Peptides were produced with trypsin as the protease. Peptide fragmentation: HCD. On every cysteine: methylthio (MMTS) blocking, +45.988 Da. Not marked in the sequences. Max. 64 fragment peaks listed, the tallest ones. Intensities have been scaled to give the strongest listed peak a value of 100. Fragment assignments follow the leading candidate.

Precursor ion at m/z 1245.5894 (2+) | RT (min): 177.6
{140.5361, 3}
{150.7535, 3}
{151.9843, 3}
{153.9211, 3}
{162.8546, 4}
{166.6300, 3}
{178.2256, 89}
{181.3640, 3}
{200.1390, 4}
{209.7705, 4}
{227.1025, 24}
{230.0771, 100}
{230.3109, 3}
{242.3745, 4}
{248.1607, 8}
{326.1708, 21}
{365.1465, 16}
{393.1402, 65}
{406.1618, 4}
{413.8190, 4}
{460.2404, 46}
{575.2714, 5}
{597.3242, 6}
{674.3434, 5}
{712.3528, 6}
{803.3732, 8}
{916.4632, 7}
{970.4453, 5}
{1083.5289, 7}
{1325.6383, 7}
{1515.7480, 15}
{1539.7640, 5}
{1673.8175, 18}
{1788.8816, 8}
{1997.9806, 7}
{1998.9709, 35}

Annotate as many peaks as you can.
248.1607 (y2 +TK), 460.2404 (y4 +PD), 575.2714 (y5 +D), 674.3434 (y6 +V), 803.3732 (y7 +E), 916.4632 (y8 +I), 1515.7480 (y13), 1673.8175 (y15 +SA), 1998.9709 (y18 +PEV), 230.0771 (b2 +DN), 393.1402 (b3 +Y), 365.1465 (a3), 227.1025 (PE internal), 326.1708 (VPE internal), 597.3242 (PEVSAL internal)

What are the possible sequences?
DNYVPEVSALDQ(+0.98)EIIEVDPDTK
Certainty: 90%